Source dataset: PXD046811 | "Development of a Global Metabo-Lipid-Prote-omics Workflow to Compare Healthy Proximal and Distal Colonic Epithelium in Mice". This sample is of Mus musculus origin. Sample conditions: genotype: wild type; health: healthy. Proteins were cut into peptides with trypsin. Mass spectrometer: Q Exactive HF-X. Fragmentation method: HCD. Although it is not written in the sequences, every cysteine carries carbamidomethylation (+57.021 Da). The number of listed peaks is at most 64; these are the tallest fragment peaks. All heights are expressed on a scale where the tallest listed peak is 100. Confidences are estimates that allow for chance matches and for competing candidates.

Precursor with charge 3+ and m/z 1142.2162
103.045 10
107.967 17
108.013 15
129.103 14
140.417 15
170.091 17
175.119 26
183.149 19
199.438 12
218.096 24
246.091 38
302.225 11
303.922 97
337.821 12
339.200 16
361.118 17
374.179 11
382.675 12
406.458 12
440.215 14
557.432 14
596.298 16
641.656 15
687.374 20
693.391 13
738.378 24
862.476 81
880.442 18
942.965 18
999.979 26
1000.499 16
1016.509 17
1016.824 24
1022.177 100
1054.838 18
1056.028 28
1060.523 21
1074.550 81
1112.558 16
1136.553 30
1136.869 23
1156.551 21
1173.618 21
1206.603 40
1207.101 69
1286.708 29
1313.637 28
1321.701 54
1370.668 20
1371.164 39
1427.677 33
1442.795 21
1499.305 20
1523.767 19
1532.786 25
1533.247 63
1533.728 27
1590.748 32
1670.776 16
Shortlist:
* NMDPLNDNVTSLLNASSDKFVADLW(+31.99)KDVDR - 35%
* something else - 65%
Precursor neutral mass: 3423.627 Da
Labelled peaks:
- 175.119: y(1)
- 218.096: a(2)
- 246.091: b(2)
- 361.118: b(3)
- 440.215: internal-DPLN
- 1022.177: y(27) 3+
- 1056.028: y(18) 2+
- 1060.523: y(8)-H2O
- 1112.558: y(19) 2+
- 1136.553: precursor-NH3 3+
- 1206.603: y(21) 2+
- 1207.101: y(21) 2+ M+1
- 1370.668: y(24) 2+
- 1371.164: y(24) 2+ M+1
- 1427.677: b(13)
- 1523.767: y(12)
- 1532.786: y(27) 2+